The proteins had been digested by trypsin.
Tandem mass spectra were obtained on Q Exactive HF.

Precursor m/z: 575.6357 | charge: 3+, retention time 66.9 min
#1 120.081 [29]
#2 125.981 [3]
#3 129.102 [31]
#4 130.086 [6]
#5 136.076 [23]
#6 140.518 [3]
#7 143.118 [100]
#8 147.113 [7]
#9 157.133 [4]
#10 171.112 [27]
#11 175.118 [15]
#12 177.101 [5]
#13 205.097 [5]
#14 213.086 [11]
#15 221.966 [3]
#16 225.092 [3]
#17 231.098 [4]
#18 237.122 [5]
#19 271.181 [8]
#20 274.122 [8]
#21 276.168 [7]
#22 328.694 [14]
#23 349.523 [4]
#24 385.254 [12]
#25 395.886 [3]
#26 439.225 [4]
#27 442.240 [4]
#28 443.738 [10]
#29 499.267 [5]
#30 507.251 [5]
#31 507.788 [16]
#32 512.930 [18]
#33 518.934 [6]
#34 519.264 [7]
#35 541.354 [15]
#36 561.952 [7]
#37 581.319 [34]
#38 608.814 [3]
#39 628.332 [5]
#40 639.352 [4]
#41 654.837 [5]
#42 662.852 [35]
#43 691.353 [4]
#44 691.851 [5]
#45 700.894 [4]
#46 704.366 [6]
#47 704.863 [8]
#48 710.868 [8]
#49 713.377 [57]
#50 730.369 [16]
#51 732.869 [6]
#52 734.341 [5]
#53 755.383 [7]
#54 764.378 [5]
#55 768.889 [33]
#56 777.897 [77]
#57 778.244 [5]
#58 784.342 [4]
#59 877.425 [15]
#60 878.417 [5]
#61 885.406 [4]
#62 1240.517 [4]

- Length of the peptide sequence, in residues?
  A total of 14 residues.

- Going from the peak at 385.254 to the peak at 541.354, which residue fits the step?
  Gap 156.100: arginine (R), residue mass 156.101.

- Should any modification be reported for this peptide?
  No modifications to list.

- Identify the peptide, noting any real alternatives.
  GIETYFKTEDRPLR
Match confidence: firm
Also possible: none

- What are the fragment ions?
  143.118 is a2, 777.897 is y12^2, 713.377 is y11^2, 662.852 is y10^2, 581.319 is y9^2, 768.889 is y12-H2O^2, 120.081 is F immonium, 171.112 is b2, 136.076 is Y immonium, 507.788 is y8^2, 541.354 is y4, 175.118 is y1, 328.694 is y5^2, 385.254 is y3, 213.086 is ET-H2O internal, 443.738 is y7^2, 271.181 is y4^2, 704.863 is y11-NH3^2, 519.264 is y12^3+i, 276.168 is FK internal, 518.934 is y12^3, 704.366 is y11-H2O^2, 639.352 is y5-NH3, 231.098 is ET internal